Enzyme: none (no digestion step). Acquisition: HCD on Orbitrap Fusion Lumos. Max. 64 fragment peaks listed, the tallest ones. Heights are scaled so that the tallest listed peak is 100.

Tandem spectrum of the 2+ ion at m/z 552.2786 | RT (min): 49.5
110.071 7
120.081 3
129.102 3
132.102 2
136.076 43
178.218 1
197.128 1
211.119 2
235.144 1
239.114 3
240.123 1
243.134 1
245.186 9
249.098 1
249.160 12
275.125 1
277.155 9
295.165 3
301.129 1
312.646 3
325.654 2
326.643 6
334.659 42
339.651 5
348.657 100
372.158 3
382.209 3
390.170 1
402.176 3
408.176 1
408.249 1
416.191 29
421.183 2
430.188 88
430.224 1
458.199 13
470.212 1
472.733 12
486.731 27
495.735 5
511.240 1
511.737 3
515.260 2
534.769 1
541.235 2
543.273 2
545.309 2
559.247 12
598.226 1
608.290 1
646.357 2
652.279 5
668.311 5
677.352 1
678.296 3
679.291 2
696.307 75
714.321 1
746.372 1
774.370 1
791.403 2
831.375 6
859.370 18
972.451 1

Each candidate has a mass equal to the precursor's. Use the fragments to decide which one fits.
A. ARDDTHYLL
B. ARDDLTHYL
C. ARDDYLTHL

Pick A, ARDDTHYLL.

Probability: 0.99
Annotated peaks:
- imm H, 110.071
- y(1), 132.102
- imm Y, 136.076
- b(2)-NH3, 211.119
- internal TH, 239.114
- y(2), 245.186
- internal YL-CO, 249.160
- internal YL, 277.155
- internal HY, 301.129
- b(6)-H2O 2+, 339.651
- b(6) 2+, 348.657
- internal THY, 402.176
- y(3), 408.249
- b(7)-H2O 2+, 421.183
- b(7) 2+, 430.188
- b(4), 458.199
- b(8) 2+, 486.731
- internal THYL, 515.260
- b(5)-H2O, 541.235
- prec-H2O 2+, 543.273
- y(4), 545.309
- b(5), 559.247
- y(5), 646.357
- a(6), 668.311
- b(6)-H2O, 678.296
- b(6), 696.307
- a(7), 831.375
- b(7), 859.370
- b(8), 972.451